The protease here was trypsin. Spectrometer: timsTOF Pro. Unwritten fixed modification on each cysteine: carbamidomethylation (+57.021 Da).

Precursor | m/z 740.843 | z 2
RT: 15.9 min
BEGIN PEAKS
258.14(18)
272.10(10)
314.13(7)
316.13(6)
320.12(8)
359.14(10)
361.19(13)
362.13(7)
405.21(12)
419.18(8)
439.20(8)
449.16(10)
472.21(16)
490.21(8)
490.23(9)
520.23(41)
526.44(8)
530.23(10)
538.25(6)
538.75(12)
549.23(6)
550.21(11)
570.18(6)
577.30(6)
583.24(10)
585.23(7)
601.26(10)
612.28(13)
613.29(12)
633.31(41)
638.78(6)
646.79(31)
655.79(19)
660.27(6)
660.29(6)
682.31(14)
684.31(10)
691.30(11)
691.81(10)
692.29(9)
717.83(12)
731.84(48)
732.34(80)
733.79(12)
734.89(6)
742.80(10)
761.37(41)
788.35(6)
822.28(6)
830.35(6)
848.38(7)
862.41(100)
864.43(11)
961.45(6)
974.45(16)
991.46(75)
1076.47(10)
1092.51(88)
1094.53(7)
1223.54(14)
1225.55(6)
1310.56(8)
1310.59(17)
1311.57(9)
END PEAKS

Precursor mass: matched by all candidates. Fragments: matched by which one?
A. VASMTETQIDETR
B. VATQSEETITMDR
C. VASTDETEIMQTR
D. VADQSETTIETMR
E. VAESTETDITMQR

A
For the b and y ions, the match counts are 17 for A, 3 for B, 6 for C, 3 for D and 5 for E.

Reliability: 99%
Fragment ions: [(405.21, "y(3)"), (520.23, "y(4)"), (633.31, "y(5)"), (761.37, "y(6)"), (862.41, "y(7)"), (991.46, "y(8)"), (1092.51, "y(9)"), (1223.54, "y(10)"), (612.28, "y(10)^2"), (1310.59, "y(11)"), (655.79, "y(11)^2"), (691.30, "y(12)^2"), (258.14, "b(3)"), (490.23, "b(5)"), (848.38, "b(8)"), (961.45, "b(9)"), (1076.47, "b(10)"), (974.45, "y(8)-NH3"), (538.25, "y(9)-NH3^2"), (646.79, "y(11)-H2O^2"), (682.31, "y(12)-H2O^2"), (472.21, "b(5)-H2O"), (601.26, "b(6)-H2O"), (830.35, "b(8)-H2O"), (731.84, "parent-H2O^2"), (732.34, "parent-NH3^2"), (320.12, "internal-SMT"), (362.13, "internal-MTE"), (449.16, "internal-SMTE")]